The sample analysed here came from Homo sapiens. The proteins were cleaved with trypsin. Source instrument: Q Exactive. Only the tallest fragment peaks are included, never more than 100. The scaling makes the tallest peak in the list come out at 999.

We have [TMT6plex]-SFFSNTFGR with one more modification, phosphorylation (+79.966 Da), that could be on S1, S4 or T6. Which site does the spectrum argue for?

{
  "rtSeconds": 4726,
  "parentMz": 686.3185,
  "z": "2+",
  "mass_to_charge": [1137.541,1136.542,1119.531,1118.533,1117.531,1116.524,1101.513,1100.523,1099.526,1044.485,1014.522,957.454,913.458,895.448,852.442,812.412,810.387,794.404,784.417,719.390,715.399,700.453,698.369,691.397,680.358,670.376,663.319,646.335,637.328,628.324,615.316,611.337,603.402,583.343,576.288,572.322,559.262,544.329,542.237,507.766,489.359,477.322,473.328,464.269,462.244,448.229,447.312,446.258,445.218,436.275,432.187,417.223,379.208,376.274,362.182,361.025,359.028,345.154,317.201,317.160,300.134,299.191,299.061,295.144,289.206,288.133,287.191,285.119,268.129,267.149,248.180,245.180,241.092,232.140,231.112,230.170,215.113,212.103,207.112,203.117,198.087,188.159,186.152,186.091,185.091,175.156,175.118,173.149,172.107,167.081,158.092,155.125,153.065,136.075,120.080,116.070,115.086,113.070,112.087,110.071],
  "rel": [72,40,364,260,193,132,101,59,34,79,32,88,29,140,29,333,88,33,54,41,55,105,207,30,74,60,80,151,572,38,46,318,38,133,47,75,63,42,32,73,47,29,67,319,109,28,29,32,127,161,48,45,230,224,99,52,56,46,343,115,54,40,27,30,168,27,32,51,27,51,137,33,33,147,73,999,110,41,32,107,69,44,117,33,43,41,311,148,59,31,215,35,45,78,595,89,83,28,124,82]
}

Assigned site T6: [TMT6plex]-SFFSNT[Phospho]FGR. The modification must be on T6, not on S4, to fit b4 at 698.369 and b5 at 812.412. T6, not S1, is consistent with b1 at 317.201, b2 at 464.269 and b5 at 812.412.

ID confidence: 0.99
Marked peaks: 112.087 immonium R-NH3, 120.080 immonium F, 158.092 y1-NH3, 175.118 y1, 215.113 y2-NH3, 230.170 intact tag, 232.140 y2, 267.149 internal FF-CO, 289.206 a1, 295.144 internal FF, 317.201 b1, 362.182 y3-NH3, 379.208 y3, 436.275 a2, 446.258 b2-H2O, 462.244 y4-H3PO4, 464.269 b2, 576.288 y5-H3PO4, 583.343 a3, 611.337 b3, 637.328 parent-H3PO4²⁺, 663.319 y6-H3PO4, 670.376 a4, 680.358 b4-H2O, 698.369 b4, 784.417 a5, 794.404 b5-H2O, 810.387 y7-H3PO4, 812.412 b5, 895.448 b6-H3PO4, 957.454 y8-H3PO4